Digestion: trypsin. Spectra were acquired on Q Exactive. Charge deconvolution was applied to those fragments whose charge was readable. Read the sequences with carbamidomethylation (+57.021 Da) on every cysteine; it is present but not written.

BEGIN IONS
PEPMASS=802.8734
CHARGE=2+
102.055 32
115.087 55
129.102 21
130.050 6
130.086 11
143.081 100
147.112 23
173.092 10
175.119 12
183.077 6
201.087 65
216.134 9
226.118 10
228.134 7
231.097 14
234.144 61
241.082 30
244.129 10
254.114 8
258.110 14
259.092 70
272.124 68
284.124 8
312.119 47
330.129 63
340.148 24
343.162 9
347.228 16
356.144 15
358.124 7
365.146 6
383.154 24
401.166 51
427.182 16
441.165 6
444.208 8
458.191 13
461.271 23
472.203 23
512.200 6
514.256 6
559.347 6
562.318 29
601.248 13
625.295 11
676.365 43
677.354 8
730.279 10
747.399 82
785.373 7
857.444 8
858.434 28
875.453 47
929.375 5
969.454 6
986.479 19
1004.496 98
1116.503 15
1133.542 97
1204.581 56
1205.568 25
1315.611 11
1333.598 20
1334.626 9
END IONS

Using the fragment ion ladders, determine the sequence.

At charge 2+, a precursor m/z of 802.8734 gives a neutral mass of 1603.732 Da.

y series, C-terminal residue first, counted from water plus a proton (19.018):
y1 147.112: +128.094 = K
y2 234.144: +87.032 = S
y3 347.228: +113.084 = L/I
y4 461.271: +114.043 = N
y5 562.318: +101.047 = T
y6 676.365: +114.047 = N
y7 747.399: +71.034 = A
y8 875.453: +128.054 = Q
y9 1004.496: +129.043 = E
y10 1133.542: +129.046 = E
y11 1204.581: +71.039 = A
Mass difference, last y ion to MH+: 400.16 = a gap, not read here

b ladder, starting at 1.007 for a proton, read from the N-terminus:
b2 143.081: +142.074 = tentatively A + A
b3 272.124: +129.043 = E
b4 401.166: +129.042 = E
b5 472.203: +71.037 = A
b6 601.248: +129.045 = E
b? 929.375: +328.127 = a gap, not read here

What the steps support is <142.074>EEAEEQANTNLSK; they leave the rest open. Mass does not tell L from I, so L stands for either.

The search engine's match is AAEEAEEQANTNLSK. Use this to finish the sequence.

AA weighs 142.074, for the gap of 142.074.
The peptide's calculated mass is 1603.733 Da.

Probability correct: 0.99
Fragment matches: 143.081 b2; 1004.496 y9; 1133.542 y10; 747.399 y7; 259.092 int(EE); 272.124 b3; 201.087 int(AE); 330.129 int(AEE); 234.144 y2; 1204.581 y11; 115.087 a2; 401.166 b4; 312.119 int(AEE-H2O); 875.453 y8; 676.365 y6; 102.055 imm(E); 241.082 int(EE-H2O); 562.318 y5; 858.434 y8-NH3; 383.154 b4-H2O; 472.203 b5; 147.112 y1; 461.271 y4; 129.102 y1-H2O; 986.479 y9-H2O; 347.228 y3; 258.110 int(EQ); 231.097 int(EE-CO); 458.191 int(AEEQ); 601.248 b6; 130.086 y1-NH3; 1315.611 y12-H2O; 244.129 a3; 173.092 int(AE-CO); 216.134 y2-H2O; 254.114 b3-H2O; 444.208 a5; 857.444 y8-H2O; 228.134 int(NL); 183.077 int(AE-H2O); 929.375 b9